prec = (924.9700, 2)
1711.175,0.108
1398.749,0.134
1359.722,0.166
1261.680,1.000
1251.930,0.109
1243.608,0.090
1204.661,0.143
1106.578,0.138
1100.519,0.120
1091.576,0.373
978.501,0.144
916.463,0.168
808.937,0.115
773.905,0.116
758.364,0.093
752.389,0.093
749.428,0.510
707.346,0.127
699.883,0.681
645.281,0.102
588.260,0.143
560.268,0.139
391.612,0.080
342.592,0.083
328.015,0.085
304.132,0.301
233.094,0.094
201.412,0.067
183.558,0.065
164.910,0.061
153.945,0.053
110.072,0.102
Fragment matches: 749.428 = y7, 978.501 = y9, 1091.576 = y10, 1204.661 = y11, 1261.680 = y12, 1398.749 = y13, 699.883 = y13^2, 808.937 = y15^2, 233.094 = b2, 304.132 = b3, 588.260 = b5, 645.281 = b6, 758.364 = b7, 1100.519 = b10, 560.268 = a5, 916.463 = precursor-NH3^2, 110.072 = H immonium
Candidate peptides: {"TMAFHGLLNDGTVGIFR": 0.99}
Modified residues: none
Molecular formula: C83H129N23O23S
Calculated mass: 1847.9352 Da
Intensity explained: 75%
Protein's organism: Homo sapiens
Neutral mass: 1847.925 Da

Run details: The sample comes from Homo sapiens. Proteolytic enzyme: trypsin. Peptide fragmentation: HCD.